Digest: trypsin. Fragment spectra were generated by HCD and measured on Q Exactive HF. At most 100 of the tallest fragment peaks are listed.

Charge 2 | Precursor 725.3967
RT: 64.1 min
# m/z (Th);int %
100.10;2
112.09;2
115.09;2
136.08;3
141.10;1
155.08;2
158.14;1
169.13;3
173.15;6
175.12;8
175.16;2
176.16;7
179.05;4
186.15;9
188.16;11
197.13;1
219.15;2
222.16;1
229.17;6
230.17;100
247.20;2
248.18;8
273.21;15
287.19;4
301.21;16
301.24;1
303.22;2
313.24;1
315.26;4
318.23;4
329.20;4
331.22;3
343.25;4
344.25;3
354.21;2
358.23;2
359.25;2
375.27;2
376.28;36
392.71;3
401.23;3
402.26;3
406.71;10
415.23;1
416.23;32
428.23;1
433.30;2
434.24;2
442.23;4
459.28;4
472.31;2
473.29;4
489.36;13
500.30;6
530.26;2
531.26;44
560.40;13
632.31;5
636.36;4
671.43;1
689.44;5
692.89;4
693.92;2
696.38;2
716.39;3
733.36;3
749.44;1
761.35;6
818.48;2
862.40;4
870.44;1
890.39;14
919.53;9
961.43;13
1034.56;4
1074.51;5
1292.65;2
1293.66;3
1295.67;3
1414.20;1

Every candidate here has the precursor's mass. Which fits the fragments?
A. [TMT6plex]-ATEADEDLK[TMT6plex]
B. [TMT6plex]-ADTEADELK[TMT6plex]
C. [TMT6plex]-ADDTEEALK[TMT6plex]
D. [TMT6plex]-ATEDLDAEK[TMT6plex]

Candidate C.

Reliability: 0.99
Peak labels:
- intact tag, 230.17
- b3, 531.26
- y1, 376.28
- b2, 416.23
- b1, 301.21
- a1, 273.21
- b6, 890.39
- y2, 489.36
- y3, 560.40
- b7, 961.43
- y6, 919.53
- b5, 761.35
- b8, 1074.51
- y4, 689.44
- b4, 632.31
- y7, 1034.56
- a6, 862.40
- a5, 733.36
- y5-NH3 2+, 401.23
- precursor-H2O 2+, 716.39
- y5, 818.48
- y1-NH3, 359.25
- y4-H2O, 671.43